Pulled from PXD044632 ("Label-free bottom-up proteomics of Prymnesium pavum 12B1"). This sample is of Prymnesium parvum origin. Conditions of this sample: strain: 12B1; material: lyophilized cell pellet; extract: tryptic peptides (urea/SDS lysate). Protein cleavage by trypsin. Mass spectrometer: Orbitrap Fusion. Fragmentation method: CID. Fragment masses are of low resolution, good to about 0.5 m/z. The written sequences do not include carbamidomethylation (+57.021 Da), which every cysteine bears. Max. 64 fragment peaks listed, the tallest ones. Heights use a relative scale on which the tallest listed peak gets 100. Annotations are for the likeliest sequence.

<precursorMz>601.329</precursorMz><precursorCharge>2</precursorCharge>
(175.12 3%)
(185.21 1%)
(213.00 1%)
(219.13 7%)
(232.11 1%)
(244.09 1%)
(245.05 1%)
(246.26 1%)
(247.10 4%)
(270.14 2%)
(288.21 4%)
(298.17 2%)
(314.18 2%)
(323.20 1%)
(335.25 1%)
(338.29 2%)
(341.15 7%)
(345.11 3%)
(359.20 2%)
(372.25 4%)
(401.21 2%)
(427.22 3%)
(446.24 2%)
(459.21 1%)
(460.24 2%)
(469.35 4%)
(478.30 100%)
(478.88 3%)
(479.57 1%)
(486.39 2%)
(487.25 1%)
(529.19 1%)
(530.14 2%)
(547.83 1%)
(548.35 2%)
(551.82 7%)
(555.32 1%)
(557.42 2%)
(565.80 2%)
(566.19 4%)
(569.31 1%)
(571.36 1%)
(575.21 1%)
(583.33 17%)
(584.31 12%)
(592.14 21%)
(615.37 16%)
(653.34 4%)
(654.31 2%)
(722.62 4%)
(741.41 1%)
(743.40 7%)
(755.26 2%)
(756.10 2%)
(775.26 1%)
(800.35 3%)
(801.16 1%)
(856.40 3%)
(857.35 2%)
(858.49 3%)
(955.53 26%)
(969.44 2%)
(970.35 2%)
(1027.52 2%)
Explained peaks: y1 +R at 175.12 | b4 at 345.11 | parent-H2O^2+ at 592.14
Best hit: DGDGLVPFLLR
ID confidence: probable, 85%
Theoretical neutral mass: 1200.6503 Da | From protein: Mannitol dehydrogenase N-terminal domain-containing protein (AB1Y20_007914, A0AB34ISW3) | Organism: Prymnesium parvum | Observed mass: 1200.643 Da